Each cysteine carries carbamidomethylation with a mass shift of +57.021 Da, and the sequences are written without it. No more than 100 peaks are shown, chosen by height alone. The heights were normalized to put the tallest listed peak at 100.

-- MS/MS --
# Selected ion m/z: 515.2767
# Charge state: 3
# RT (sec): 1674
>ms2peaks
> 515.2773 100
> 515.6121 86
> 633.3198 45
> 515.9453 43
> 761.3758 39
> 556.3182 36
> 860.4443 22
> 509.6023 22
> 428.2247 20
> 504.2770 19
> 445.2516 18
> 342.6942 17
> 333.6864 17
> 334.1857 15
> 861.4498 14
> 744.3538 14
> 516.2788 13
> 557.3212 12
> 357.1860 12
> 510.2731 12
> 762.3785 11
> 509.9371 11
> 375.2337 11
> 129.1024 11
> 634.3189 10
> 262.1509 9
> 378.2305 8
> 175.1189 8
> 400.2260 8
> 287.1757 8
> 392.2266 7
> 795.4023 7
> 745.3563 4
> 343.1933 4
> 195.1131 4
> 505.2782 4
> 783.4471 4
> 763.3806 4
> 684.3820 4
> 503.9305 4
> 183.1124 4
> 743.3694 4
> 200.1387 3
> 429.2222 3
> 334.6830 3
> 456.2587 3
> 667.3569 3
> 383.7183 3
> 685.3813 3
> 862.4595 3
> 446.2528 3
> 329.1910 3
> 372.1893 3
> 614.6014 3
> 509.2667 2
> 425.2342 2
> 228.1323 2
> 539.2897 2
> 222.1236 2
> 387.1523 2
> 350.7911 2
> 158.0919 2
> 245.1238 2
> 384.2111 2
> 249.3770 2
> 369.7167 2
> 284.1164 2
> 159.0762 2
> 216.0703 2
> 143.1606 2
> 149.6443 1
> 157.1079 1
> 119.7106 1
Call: (ac)-KEQKQVQEEISR - fairly high
Modified residues: acetylation on the N-terminus
Monoisotopic mass: 1542.8002 Da
Precursor error: +5.2 ppm
Explained intensity: 80%
Bonds covered: 8 of 11
Source protein: Nucleoporin p58/p45 (NUP58, Q9BVL2)
Protein's organism: Homo sapiens
Neutral mass: 1542.808 Da
Order not shown by the fragments: K1-K4
Labelled peaks:
- y1, 175.1189
- y2, 262.1509
- y3, 375.2337
- y4, 504.2770
- y5, 633.3198
- y6, 761.3758
- y7, 860.4443
- b4, 556.3182
- b5^2, 342.6942
- b6, 783.4471
- b6^2, 392.2266
- b7^2, 456.2587
- y1-18, 157.1079
- y1-17, 158.0919
- y2-17, 245.1238
- y6-18, 743.3694
- y6-17, 744.3538
- y6-18^2, 372.1893
- b4-17, 539.2897
- b5-18^2, 333.6864
- a3, 400.2260
- parent-18^3, 509.2667
- parent-17^3, 509.6023
- parent^3, 515.2773
- int. QV-28, 200.1387
- int. QV, 228.1323
- int. QEE, 387.1523
- b5^2 M+1, 343.1933
- y4 M+1, 505.2782
- parent-17^3 M+1, 509.9371
- parent-17^3 M+2, 510.2731
- parent^3 M+1, 515.6121
- parent^3 M+2, 515.9453
- parent^3 M+3, 516.2788
- b4 M+1, 557.3212
- y5 M+1, 634.3189
- y6-17 M+1, 745.3563
- y6 M+1, 762.3785
- y6 M+2, 763.3806
- y7 M+1, 861.4498
- y7 M+2, 862.4595

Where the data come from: Material from Homo sapiens was analysed. Precursor fragmentation: HCD.